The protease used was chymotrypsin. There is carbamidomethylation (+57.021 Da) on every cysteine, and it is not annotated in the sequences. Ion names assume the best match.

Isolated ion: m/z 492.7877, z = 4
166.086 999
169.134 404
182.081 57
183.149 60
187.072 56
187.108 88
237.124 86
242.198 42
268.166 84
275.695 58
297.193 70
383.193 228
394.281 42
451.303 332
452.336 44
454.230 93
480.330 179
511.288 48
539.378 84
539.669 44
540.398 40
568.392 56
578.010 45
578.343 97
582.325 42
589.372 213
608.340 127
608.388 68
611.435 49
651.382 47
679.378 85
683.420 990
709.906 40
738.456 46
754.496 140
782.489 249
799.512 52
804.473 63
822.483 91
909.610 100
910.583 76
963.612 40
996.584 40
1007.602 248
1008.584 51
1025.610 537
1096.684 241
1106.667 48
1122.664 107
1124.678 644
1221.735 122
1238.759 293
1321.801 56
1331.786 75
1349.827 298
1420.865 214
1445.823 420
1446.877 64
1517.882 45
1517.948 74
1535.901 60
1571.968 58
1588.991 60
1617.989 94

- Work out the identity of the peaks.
  y1 166.09, y2 237.12, b5 568.39, b6 683.42, b7 782.49, b8 910.58, b9 1025.61, b10 1124.68, b11 1221.74, b12 1349.83, b13 1446.88, b15^3 539.67, b16^3 578.01, b5-H2O^2 275.70, b9-H2O 1007.60, b9-NH3 1008.58, b10-H2O 1106.67, a2 242.20, a5 540.40, a7 754.50, a10 1096.68, internal-AD 187.07, internal-PVA 268.17, internal-PVAD 383.19, internal-PVADA 454.23, internal-PKPVAD 608.34

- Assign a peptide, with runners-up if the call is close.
  RIGKLDVKDVPKPVADAF, probability 99%